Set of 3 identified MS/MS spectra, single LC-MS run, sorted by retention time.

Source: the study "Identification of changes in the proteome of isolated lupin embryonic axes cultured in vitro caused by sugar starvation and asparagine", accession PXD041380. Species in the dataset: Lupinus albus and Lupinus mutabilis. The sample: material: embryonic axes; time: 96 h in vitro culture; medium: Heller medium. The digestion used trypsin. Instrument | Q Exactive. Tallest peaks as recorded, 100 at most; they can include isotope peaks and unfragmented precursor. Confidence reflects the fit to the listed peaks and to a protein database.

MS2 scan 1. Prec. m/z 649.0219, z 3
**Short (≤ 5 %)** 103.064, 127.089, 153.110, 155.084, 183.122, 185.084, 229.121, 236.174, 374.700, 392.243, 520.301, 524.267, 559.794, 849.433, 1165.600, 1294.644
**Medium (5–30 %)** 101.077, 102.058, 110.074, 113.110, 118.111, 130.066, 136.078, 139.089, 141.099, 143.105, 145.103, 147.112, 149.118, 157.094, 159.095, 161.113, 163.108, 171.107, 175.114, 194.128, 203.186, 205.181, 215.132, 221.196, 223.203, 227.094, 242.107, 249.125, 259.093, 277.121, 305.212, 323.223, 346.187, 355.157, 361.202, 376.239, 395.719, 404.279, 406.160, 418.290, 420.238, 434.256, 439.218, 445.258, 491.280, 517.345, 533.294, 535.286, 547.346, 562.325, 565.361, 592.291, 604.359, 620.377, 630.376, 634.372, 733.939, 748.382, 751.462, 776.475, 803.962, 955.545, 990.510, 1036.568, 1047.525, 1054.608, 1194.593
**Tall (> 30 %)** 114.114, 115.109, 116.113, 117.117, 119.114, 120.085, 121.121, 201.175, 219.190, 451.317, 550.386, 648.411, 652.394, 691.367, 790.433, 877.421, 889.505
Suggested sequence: [iTRAQ8plex]-N[Deamidated]GDGVEIGFVSNK[iTRAQ8plex] (firm)
Monoisotopic mass: 1944.0414 Da
Fragment annotation:
- y(1), 451.317
- y(2), 565.361
- y(3), 652.394
- y(4), 751.462
- y(4)^2, 376.239
- y(6), 955.545
- b(1), 420.238
- b(3), 592.291
- b(5), 748.382
- b(6), 877.421
- b(7), 990.510
- b(8), 1047.525
- b(9), 1194.593
- a(1), 392.243
- cleaved tag, 305.212
- reporter ion, 113.110
- reporter ion, 114.114
- reporter ion, 115.109
- reporter ion, 116.113
- reporter ion, 117.117
- reporter ion, 118.111
- reporter ion, 119.114
- reporter ion, 121.121

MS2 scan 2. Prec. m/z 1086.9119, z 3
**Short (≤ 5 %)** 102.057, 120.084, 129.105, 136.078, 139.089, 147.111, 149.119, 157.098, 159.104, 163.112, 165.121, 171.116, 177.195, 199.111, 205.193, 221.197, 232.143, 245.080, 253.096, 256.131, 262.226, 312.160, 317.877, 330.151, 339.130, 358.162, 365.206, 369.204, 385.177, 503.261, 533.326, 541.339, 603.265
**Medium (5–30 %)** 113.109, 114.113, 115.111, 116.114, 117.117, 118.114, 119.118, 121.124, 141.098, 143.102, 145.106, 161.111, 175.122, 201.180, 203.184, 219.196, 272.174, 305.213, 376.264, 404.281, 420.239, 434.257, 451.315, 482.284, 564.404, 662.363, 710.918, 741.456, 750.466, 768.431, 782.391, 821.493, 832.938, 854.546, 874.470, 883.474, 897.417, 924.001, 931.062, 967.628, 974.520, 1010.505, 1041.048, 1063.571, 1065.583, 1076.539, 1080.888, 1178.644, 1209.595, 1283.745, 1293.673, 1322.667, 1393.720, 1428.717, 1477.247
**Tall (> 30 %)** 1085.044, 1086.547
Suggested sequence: [iTRAQ8plex]-VHTVLISTQHDETVTN[Deamidated]DQ[Deamidated]IAADLK[iTRAQ8plex] (good)
Monoisotopic mass: 3257.7241 Da
Fragment annotation:
- y(1), 451.315
- y(2), 564.404
- y(4), 750.466
- y(5), 821.493
- y(8), 1178.644
- y(9), 1293.673
- b(1), 404.281
- b(2), 541.339
- b(4), 741.456
- b(5), 854.546
- b(6), 967.628
- b(9), 1283.745
- b(10)^2, 710.918
- b(11)^2, 768.431
- b(12)^2, 832.938
- b(13)^2, 883.474
- b(16)^2, 1041.048
- b(13)-18^2, 874.470
- b(14)-18^2, 924.001
- b(15)-18^2, 974.520
- DQ[Deamidated]I internal, 358.162
- immonium E, 102.057
- cleaved tag, 305.213
- reporter ion, 113.109
- reporter ion, 114.113
- reporter ion, 115.111
- reporter ion, 116.114
- reporter ion, 117.117
- reporter ion, 118.114
- reporter ion, 119.118

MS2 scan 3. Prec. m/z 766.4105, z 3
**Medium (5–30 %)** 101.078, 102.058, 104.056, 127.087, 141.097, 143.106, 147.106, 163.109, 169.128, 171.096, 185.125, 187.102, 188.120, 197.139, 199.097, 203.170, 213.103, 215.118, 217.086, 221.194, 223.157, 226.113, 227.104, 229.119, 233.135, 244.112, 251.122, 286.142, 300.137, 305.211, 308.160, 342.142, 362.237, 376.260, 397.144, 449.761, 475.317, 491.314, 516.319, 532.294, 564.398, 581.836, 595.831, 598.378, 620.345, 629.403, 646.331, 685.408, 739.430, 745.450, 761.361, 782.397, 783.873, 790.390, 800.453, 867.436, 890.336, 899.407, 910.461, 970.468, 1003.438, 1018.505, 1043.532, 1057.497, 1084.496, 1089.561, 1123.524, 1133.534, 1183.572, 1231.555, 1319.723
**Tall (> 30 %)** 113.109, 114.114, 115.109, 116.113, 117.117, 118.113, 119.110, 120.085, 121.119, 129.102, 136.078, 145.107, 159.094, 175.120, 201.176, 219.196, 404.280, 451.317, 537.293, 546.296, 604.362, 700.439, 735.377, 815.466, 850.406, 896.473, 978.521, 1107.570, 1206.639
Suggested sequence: VSEDDK[iTRAQ8plex]LVEYDALLLDR (firm)
Monoisotopic mass: 2296.2105 Da
Fragment annotation:
- y(1), 175.120
- y(4), 516.319
- y(5), 629.403
- y(6), 700.439
- y(7), 815.466
- y(9), 1107.570
- y(10), 1206.639
- b(6), 978.521
- b(7)^2, 546.296
- b(8)^2, 595.831
- b(9), 1319.723
- y(9)-18, 1089.561
- b(7)-18^2, 537.293
- b(11)-18^2, 790.390
- immonium Y, 136.078
- cleaved tag, 305.211
- reporter ion, 113.109
- reporter ion, 114.114
- reporter ion, 115.109
- reporter ion, 116.113
- reporter ion, 117.117
- reporter ion, 118.113
- reporter ion, 119.110
- reporter ion, 121.119